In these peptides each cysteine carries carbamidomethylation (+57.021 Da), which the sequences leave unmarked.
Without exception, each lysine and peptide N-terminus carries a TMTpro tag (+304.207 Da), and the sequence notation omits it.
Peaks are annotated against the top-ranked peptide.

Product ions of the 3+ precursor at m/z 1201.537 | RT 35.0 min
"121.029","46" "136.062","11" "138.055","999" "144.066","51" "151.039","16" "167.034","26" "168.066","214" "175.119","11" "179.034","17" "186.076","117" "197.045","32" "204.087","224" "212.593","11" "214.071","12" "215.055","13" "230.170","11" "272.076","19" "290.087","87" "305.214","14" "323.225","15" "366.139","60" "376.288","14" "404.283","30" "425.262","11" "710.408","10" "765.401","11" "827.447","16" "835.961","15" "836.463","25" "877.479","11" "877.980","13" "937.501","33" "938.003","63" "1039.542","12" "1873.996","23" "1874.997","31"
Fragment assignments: HexNAc fragment oxonium 138.055; HexNAc oxonium 204.087; HexNAc-2H2O oxonium 168.066; HexNAc-H2O oxonium 186.076; Y1++ isotope 938.003; HexHexNAc oxonium 366.139; HexNAc fragment oxonium 144.066; Y1++ 937.501; Y1 isotope 1874.997; b1 404.283; Y0++ isotope 836.463; Y1 1873.996; Y0++ 835.961; a1 376.288; tag ion 305.214; y7 765.401; y3 425.262; y1 175.119
Call: VVNSTTGPGEHLR carrying about 1931 Da of N-glycan of unsettled composition, taking the precursor as the M+1 isotope peak
Match confidence: 90%

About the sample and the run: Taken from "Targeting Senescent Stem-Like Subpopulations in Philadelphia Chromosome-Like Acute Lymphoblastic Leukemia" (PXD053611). The sample analysed here came from Mus musculus. Recorded for this sample: run type: fraction series; material: leukemia cells from xenograft; health: CRLF2-rearranged Ph-like B-cell acute lymphoblastic leukemia; treatment: ruxolitinib in vivo; extract: TiO2 phosphopeptide enrichment; mixed channels: ruxolitinib 0, 3, 7, 28, 56 days in two xenograft models; fraction: 19. The protease here was trypsin. Peptides were fragmented with HCD and the spectra were recorded on Q Exactive HF.